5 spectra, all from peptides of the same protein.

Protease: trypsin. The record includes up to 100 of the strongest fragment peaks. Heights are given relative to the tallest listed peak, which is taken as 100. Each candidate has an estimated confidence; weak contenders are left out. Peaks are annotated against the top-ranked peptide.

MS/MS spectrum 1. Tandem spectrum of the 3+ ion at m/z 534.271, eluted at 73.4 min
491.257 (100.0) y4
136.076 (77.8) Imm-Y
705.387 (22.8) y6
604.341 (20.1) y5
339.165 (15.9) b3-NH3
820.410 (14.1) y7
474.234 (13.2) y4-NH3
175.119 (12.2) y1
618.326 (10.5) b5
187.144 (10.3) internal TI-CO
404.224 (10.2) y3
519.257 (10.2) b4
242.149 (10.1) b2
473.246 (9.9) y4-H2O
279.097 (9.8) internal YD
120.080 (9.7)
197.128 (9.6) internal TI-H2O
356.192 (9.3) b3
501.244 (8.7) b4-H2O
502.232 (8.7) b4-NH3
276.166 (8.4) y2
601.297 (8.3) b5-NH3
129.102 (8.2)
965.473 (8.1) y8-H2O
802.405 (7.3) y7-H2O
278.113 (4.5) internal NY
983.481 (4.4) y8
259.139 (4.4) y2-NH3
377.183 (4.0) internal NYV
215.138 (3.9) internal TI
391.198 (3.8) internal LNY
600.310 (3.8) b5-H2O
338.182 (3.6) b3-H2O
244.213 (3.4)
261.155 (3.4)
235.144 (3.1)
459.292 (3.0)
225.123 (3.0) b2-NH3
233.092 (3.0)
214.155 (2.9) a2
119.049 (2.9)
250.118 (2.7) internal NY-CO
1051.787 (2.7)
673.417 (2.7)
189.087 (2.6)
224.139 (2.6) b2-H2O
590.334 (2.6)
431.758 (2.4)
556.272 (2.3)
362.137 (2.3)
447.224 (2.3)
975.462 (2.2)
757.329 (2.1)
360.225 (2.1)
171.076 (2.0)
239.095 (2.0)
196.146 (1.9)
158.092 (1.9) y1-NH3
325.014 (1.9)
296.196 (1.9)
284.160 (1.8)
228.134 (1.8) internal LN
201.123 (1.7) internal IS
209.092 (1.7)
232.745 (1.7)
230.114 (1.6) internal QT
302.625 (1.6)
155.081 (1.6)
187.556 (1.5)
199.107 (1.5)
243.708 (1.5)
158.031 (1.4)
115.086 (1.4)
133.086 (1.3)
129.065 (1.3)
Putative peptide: QLNYVYDTISQTR
ID confidence: 99%

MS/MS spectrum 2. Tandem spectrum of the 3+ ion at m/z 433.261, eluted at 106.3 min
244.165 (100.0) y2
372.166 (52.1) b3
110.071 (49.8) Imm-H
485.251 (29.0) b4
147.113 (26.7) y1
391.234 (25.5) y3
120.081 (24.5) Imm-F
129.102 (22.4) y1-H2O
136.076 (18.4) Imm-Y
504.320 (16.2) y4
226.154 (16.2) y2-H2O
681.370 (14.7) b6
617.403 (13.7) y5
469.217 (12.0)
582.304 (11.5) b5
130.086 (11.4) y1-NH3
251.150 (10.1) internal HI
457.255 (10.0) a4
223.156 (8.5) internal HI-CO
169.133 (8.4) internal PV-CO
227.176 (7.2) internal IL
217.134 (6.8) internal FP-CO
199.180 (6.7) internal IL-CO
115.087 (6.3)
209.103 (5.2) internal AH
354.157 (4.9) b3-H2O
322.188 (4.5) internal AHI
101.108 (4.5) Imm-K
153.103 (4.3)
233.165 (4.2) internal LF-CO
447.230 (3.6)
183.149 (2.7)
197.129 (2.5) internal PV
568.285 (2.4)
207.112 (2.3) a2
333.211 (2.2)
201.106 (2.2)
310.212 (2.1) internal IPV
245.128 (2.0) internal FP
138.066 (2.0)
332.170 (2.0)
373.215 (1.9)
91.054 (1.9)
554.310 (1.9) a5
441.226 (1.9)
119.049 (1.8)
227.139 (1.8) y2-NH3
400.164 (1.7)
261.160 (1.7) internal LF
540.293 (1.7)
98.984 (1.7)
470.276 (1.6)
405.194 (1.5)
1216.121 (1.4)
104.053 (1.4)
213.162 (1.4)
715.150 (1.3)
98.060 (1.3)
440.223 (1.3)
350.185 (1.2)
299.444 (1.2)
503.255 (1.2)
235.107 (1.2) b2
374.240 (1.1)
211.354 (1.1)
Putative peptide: YAHIPVILFPK
ID confidence: 99%

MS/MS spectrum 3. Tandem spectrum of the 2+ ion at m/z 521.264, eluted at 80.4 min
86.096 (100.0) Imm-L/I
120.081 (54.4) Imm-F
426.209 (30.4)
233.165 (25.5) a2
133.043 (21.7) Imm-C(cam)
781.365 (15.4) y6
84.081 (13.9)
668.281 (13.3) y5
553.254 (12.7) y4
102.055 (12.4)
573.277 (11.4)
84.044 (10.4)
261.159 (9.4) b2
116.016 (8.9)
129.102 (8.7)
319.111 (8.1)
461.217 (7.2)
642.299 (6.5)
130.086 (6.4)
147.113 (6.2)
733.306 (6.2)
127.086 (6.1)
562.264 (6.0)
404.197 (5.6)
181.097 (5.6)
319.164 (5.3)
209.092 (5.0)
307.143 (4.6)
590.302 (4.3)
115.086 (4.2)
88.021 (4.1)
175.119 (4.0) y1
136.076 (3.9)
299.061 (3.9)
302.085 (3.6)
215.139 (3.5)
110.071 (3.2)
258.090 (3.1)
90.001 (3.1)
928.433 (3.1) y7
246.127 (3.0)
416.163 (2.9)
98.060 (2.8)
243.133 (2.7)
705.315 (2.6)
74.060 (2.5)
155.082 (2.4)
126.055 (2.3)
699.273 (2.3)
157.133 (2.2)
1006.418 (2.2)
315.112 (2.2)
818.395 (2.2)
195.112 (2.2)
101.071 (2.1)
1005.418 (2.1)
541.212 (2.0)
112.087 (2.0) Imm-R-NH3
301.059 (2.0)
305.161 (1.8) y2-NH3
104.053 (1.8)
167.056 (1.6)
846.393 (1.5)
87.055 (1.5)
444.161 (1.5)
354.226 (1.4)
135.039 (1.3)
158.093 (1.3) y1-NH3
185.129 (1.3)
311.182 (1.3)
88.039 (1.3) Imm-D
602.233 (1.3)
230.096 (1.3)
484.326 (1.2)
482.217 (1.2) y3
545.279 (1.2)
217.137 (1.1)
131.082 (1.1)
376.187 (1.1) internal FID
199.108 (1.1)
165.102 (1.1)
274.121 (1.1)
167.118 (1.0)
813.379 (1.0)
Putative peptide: IFIDAC[Carbamidomethyl]FR
ID confidence: 99%

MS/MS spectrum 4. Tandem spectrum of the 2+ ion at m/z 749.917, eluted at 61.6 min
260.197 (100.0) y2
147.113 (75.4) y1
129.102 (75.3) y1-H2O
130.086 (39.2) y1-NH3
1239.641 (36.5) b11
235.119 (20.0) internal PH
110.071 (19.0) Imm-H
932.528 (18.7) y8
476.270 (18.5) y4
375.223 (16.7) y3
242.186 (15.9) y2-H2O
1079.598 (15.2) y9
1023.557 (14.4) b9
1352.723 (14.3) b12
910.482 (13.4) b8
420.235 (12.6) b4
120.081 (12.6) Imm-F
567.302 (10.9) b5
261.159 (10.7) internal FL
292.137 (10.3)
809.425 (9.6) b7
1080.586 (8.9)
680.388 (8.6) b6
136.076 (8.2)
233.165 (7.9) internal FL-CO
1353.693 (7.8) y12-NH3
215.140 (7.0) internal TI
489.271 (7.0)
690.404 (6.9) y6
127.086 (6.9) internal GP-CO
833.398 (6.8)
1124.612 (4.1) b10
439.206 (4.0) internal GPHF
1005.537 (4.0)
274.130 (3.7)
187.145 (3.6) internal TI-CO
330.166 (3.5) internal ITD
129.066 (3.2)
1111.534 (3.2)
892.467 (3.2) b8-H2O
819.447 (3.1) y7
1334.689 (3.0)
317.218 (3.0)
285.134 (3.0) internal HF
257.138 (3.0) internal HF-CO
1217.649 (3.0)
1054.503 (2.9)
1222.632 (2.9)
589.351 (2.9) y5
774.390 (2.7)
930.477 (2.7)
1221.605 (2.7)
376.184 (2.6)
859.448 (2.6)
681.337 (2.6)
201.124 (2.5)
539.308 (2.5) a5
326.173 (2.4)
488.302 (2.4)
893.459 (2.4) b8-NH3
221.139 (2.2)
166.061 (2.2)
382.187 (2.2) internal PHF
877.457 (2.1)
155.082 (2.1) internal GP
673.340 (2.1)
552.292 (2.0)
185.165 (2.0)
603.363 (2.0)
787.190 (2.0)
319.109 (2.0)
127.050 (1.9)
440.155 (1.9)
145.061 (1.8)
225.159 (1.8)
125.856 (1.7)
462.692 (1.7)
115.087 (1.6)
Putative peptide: KGPHFLETITDLK
ID confidence: 99%

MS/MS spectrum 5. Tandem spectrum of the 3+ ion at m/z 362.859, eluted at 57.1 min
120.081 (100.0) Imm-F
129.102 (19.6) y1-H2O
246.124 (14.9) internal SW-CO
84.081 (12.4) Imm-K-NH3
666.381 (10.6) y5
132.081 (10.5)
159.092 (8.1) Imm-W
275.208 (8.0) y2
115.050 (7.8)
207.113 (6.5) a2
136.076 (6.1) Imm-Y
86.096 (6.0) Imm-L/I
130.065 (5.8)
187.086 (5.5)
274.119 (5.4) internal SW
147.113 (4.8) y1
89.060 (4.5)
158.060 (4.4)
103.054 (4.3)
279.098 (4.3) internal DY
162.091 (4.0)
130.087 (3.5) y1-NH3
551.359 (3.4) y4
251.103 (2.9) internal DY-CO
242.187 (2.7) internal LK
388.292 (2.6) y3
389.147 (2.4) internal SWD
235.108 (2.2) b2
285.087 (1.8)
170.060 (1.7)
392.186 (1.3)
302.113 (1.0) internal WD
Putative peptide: FSWDYLKK
ID confidence: 99%

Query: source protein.
Uroporphyrinogen decarboxylase (hemE, O25325, Helicobacter pylori).

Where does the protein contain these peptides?
IFIDACFR (2-9), KGPHFLETITDLK (89-101), QLNYVYDTISQTR (113-125), FSWDYLKK (215-222), YAHIPVILFPK (231-241).

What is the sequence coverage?
Residue count: 53 covered of 339 total (16%).